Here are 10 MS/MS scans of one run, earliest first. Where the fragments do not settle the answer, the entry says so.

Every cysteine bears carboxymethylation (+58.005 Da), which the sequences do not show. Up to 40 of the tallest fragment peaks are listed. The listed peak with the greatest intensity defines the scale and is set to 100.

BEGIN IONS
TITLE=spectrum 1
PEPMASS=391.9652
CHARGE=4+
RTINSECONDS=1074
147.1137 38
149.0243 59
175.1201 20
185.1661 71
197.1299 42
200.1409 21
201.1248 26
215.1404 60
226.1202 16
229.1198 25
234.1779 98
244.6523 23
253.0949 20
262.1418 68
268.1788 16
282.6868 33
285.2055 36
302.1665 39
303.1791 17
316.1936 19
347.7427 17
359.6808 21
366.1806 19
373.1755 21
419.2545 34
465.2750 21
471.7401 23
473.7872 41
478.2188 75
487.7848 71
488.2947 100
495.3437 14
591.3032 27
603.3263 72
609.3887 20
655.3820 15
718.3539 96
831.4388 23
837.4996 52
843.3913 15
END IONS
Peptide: RKPLNIDHLSEDK
Probability correct: 0.99
Source protein: Troponin T, fast skeletal muscle (TNNT3, Q75NG9); Species: Sus scrofa
Fragment ions:
147.1137	y1
262.1418	y2
268.1788	b2-NH3
285.2055	b2
366.1806	internal IDH
373.1755	y3-H2O
419.2545	b7^2
478.2188	y4
487.7848	b8^2
495.3437	b4
591.3032	y5
609.3887	b5
837.4996	b7
843.3913	y7

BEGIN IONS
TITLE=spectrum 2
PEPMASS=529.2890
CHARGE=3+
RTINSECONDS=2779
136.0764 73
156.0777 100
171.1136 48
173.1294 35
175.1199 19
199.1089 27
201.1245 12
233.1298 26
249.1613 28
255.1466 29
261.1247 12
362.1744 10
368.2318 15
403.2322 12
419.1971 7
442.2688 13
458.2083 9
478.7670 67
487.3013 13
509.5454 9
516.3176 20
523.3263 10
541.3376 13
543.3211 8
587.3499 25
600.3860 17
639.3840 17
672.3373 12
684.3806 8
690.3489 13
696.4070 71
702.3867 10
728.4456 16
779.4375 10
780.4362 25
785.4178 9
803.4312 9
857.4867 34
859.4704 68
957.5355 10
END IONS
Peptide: SNEGLKEQLAIVER
Probability correct: 0.90
Fragment ions:
175.1199	y1
403.2322	y3
516.3176	y4
543.3211	y9^2
587.3499	y5
684.3806	y12-NH3^2
957.5355	y8

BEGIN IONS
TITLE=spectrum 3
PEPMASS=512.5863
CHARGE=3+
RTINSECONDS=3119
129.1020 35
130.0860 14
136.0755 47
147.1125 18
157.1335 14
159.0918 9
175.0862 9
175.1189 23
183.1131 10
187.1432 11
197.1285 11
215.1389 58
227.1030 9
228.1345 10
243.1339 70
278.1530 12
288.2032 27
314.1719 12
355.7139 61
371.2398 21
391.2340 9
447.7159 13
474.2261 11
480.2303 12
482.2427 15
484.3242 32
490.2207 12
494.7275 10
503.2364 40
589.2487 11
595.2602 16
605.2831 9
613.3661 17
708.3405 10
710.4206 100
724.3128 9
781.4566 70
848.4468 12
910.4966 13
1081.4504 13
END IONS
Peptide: unidentified

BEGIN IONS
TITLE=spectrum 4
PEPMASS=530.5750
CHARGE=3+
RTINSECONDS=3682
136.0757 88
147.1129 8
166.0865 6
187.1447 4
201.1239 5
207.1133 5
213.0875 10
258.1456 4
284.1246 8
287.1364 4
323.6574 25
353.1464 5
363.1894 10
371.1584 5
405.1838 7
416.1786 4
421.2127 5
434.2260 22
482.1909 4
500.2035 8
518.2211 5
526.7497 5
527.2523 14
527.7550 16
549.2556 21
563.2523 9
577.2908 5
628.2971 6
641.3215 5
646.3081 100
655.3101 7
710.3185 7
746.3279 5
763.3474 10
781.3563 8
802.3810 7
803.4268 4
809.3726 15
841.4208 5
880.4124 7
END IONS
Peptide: TGQEFFAYPDASEK
Probability correct: 0.99
Fragment ions:
136.0757	imm. Y
147.1129	y1
213.0875	internal PD
258.1456	y2-H2O
284.1246	internal PDA
287.1364	b3
323.6574	y6^2
363.1894	y3
371.1584	internal PDAS
416.1786	b4
434.2260	y4
500.2035	internal PDASE
549.2556	y5
563.2523	b5
628.2971	y6-H2O
646.3081	y6
710.3185	b6
763.3474	b7-H2O
781.3563	b7
809.3726	y7
880.4124	y8

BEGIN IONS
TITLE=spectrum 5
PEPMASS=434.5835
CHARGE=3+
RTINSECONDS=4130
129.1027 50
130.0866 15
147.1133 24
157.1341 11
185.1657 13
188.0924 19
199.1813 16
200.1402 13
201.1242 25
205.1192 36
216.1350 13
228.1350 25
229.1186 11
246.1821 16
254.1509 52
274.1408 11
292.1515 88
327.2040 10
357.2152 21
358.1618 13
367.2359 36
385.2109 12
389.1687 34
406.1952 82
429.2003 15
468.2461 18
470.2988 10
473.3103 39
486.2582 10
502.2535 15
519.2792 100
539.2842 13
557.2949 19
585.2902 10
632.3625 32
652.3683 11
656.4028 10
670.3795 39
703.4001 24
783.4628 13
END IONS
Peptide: no confident match

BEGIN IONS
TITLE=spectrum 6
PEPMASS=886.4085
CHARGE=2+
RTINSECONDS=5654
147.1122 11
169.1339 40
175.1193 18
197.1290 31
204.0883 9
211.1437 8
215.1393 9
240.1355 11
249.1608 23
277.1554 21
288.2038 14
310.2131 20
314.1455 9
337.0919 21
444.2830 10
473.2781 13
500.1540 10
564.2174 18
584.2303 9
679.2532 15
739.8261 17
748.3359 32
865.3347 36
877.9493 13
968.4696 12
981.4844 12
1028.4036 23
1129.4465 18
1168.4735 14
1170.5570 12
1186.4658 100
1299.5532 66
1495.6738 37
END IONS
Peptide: IYPVLGTYWDNCNR
Probability correct: 0.99
Fragment ions:
169.1339	internal PV-CO
175.1193	y1
197.1290	internal PV
249.1608	a2
277.1554	b2
310.2131	internal PVL
473.2781	b4
564.2174	y4
679.2532	y5
739.8261	y12-NH3^2
748.3359	y12^2
865.3347	y6
1028.4036	y7
1129.4465	y8
1168.4735	y9-H2O
1186.4658	y9
1299.5532	y10
1495.6738	y12

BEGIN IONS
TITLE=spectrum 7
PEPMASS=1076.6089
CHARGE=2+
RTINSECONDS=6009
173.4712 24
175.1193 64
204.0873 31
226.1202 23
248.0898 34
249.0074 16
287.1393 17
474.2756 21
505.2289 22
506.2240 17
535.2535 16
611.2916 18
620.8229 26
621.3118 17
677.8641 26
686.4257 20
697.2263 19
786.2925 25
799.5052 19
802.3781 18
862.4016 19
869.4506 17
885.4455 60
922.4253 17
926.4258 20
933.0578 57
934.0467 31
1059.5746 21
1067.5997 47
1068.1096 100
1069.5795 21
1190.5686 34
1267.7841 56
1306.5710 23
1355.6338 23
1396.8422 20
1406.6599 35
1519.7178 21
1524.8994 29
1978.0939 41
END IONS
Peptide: ASEALRQEGVQALILVGLER
Probability correct: 0.90
Fragment ions:
175.1193	y1
287.1393	y2-NH3
474.2756	y4
620.8229	b12^2
686.4257	y6
799.5052	y7
885.4455	b8
933.0578	y17^2
1067.5997	parent-H2O^2
1068.1096	parent-NH3^2
1267.7841	y12
1396.8422	y13
1524.8994	y14
1978.0939	b19

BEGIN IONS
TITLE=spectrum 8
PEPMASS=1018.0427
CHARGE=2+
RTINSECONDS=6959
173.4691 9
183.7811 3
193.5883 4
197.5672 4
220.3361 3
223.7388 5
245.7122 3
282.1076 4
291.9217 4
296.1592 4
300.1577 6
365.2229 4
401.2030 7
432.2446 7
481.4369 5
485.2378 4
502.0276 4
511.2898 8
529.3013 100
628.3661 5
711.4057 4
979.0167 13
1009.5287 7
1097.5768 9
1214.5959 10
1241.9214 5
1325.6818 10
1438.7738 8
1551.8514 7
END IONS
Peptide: LGQDALLDLSFAYVPPTSK
Probability correct: 0.90
Fragment ions:
296.1592	internal PPT
300.1577	internal DAL
432.2446	y4
485.2378	b5
511.2898	y5-H2O
529.3013	y5
628.3661	y6
711.4057	b7
1009.5287	y9

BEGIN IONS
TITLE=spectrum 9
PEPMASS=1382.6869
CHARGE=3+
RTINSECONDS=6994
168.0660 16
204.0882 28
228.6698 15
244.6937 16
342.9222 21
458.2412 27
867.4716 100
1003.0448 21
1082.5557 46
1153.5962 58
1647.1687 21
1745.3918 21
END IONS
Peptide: YSLSYTAGAQGSPLSDPDVQITGNNIMLVASQPALQGPER
Probability correct: 0.60
Fragment ions:
458.2412	y4
867.4716	y8
1082.5557	y10
1153.5962	y11

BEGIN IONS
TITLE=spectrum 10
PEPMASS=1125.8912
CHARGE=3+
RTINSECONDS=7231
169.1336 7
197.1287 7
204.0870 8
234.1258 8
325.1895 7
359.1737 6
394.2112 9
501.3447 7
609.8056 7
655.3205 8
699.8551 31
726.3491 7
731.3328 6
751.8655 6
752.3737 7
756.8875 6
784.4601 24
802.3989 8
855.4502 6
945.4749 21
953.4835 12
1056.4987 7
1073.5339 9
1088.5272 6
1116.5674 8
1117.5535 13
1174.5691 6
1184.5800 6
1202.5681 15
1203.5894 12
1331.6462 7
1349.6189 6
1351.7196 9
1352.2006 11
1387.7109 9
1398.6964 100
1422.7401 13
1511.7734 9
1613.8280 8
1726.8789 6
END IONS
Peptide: NFPPAQAGGLYTMSSQLTLPVEQCPADQILK
Probability correct: 0.90
Fragment ions:
169.1336	internal PV-CO
197.1287	internal PV
234.1258	a2
359.1737	b3
394.2112	internal PPAQ
501.3447	y4
655.3205	b6
699.8551	y12^2
726.3491	b7
784.4601	y7
945.4749	y8
953.4835	b10
1056.4987	y9-NH3
1073.5339	y9
1116.5674	b11
1184.5800	y10-H2O
1202.5681	y10
1203.5894	y21-NH3^2
1398.6964	y12
1511.7734	y13

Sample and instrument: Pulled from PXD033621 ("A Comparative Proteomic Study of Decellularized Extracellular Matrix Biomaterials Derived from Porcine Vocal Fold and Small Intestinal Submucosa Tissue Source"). Organism of origin: Sus scrofa. The sample: material: vocal fold; treatment: decellularized. The enzyme used for digestion was trypsin. For these measurements the instrument was Orbitrap Fusion.